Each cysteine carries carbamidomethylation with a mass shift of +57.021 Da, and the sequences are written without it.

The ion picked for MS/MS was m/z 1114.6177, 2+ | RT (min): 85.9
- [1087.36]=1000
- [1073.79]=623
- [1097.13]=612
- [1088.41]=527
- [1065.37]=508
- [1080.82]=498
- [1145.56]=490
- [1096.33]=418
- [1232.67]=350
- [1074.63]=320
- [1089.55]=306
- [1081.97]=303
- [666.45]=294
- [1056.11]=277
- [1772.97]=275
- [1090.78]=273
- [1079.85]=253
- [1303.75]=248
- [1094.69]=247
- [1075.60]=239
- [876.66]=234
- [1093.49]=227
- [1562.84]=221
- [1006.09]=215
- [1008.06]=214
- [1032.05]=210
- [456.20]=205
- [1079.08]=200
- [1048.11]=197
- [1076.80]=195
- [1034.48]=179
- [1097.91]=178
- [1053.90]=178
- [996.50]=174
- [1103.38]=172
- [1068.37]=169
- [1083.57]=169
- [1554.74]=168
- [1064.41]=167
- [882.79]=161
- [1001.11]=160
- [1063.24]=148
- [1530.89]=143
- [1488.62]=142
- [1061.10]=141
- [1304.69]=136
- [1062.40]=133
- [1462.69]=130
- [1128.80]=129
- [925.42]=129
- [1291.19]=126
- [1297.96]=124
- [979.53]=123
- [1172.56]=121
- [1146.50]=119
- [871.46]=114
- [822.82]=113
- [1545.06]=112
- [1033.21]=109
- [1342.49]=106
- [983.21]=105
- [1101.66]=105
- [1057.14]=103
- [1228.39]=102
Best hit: AVDAIDLNLASGPDPLPLPALR
Certainty: 0.90
Modified residues: none; Elemental formula: C100H166N26O31; Observed mass: 2227.221 Da; Residues the ladder does not order: V2-L7, N8-L9, G12-D14, P15-L16, P17-L18, P19-R22
Fragment annotation:
y4 456.20
y6 666.45
y8 876.66
y11 1145.56
y12 1232.67
y13 1303.75
y15 1530.89
y21++ 1079.08
b9 925.42
b10 996.50
b11 1083.57
b16 1562.84
b18 1772.97
b10-NH3 979.53
y11 iso1 1146.50
y13 iso1 1304.69

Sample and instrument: Digest: trypsin. Ion dissociation was performed by CID. Fragment masses are of low resolution, good to about 0.5 m/z.